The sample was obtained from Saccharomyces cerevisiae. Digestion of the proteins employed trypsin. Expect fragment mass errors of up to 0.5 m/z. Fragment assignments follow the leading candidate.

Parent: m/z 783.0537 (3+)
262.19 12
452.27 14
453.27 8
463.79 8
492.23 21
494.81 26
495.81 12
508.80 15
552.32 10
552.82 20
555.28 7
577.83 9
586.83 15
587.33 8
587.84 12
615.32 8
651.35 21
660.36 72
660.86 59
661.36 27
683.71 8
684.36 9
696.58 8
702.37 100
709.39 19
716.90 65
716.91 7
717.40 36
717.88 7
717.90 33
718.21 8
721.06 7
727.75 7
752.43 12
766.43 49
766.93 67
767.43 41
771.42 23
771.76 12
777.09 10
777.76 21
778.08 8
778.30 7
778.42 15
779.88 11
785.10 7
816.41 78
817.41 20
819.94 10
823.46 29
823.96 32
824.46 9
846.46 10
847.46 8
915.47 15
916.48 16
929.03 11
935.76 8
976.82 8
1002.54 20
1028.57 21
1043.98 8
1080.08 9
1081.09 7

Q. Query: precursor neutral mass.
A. It comes to 2346.139 Da, via (m/z − 1.00728) × 3.

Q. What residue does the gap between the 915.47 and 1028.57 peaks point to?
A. A gap of 113.10 fits leucine or isoleucine (L/I), residue mass 113.08.

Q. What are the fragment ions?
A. 702.37 is y6+, 816.41 is y7+, 660.36 is b13++, 716.90 is b14++, 766.43 is b15++, 823.46 is b16++, 651.35 is b13-H2O++, 1028.57 is y9+, 492.23 is y4+, 817.41 is y7+ isotope, 709.39 is b7+, 508.80 is b10++, 586.83 is b12-H2O++, 915.47 is y8+, 452.27 is b9++, 262.19 is y2+, 846.46 is b8+, 552.32 is b11++, 819.94 is y15++, 777.09 is p-H2O+++, 684.36 is y6-H2O+, 1080.08 is y20++

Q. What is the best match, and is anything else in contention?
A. TSGVNHLHGISSELVNPIDDDK [very strong, 99%]

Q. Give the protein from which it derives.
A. High mobility group protein 1 (HMO1, Q03973), residues 63 to 84.

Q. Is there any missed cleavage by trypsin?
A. Missed cleavages: none.

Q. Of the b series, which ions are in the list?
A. b7, b8, b9, b10, b11, b13, b14, b15 and b16.